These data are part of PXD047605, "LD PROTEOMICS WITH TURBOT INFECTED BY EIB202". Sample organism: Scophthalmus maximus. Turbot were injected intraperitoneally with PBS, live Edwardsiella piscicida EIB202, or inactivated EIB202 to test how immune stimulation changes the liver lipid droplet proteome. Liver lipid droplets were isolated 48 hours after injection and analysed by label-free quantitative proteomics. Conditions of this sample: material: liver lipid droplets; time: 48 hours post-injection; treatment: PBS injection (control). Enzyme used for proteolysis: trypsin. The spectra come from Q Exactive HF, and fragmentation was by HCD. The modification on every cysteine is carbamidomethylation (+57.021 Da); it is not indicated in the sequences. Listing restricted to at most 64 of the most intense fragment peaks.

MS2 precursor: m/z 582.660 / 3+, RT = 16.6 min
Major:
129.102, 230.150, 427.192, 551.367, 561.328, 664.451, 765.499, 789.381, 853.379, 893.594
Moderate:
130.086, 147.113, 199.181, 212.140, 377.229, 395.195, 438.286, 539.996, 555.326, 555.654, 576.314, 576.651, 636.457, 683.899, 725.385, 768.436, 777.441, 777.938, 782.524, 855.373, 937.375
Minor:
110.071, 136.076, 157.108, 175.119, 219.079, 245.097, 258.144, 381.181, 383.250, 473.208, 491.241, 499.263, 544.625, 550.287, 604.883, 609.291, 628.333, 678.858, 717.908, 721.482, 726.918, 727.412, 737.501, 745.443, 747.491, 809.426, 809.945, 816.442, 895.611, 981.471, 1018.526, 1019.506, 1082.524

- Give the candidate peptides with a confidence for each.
  1. RAPILITKPM[+15.9949]VESM[+15.9949]K (confident, 99%)

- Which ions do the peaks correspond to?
  129.102: y1-H2O
130.086: y1-NH3
147.113: y1
230.150: y2-CH4SO
381.181: y3
383.250: b7²⁺
395.195: y7-CH4SO²⁺
427.192: y7²⁺
438.286: b4
473.208: internal PM[+15.9949]VE
491.241: y8²⁺
551.367: b5
561.328: precursor-CH4SO³⁺
576.651: precursor-H2O³⁺
609.291: y5
636.457: a6
664.451: b6
717.908: b13-H2O²⁺
726.918: b13²⁺
737.501: a7
747.491: b7-H2O
765.499: b7
789.381: y7-CH4SO
853.379: y7
893.594: b8
981.471: y8
1018.526: y9-CH4SO
1082.524: y9

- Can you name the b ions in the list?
  b4, b5, b6, b7, b8 and b13.